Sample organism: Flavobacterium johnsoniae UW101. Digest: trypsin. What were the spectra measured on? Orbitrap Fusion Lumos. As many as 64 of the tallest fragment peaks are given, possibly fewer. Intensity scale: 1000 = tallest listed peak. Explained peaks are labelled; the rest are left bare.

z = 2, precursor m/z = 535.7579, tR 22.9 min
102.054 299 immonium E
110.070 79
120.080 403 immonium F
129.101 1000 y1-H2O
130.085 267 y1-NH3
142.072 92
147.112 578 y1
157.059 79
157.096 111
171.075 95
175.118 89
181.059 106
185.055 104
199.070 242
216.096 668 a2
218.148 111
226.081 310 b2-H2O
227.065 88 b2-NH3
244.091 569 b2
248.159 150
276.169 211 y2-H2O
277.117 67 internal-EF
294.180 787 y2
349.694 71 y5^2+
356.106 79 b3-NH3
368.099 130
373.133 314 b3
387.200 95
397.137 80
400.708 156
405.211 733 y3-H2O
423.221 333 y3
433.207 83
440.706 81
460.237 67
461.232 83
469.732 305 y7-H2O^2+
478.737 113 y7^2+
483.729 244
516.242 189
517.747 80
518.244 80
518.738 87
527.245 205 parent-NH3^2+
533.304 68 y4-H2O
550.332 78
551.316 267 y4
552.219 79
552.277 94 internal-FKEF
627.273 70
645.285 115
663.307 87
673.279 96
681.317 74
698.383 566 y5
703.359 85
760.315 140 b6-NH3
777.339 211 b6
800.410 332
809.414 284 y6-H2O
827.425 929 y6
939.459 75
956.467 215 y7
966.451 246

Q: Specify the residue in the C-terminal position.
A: Lysine (K)

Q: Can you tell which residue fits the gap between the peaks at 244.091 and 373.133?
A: With a residue mass of 129.043, glutamate (E) matches the gap of 129.042.

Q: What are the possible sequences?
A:
1) NEEFKEFK 99%